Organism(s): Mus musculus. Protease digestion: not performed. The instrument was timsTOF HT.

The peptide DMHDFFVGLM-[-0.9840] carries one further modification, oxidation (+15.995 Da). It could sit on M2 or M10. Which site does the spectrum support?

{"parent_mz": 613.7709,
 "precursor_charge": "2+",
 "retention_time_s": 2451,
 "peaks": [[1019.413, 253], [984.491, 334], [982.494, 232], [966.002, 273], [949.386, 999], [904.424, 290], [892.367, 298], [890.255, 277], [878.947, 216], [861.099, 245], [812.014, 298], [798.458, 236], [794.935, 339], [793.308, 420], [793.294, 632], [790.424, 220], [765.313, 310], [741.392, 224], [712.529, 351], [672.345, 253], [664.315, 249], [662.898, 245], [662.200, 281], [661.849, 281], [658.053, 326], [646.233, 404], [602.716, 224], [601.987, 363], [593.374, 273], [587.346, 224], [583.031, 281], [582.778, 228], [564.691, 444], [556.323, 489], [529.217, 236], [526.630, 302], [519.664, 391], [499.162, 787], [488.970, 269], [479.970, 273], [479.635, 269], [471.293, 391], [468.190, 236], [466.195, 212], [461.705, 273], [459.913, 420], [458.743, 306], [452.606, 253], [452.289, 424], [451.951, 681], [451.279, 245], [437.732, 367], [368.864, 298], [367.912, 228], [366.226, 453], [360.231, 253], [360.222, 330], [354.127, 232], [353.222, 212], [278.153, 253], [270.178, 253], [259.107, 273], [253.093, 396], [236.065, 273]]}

With the modification at M10, the peptide reads DMHDFFVGLM[+15.9949]-[-0.9840]. M10 fits b4 at 499.162, b6 at 793.294 and b8 at 949.386; the alternative, M2, fails to.

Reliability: 99%
Peaks accounted for: 278.153 is y2, 466.195 is b8-H2O++, 499.162 is b4, 646.233 is b5, 793.294 is b6, 892.367 is b7, 949.386 is b8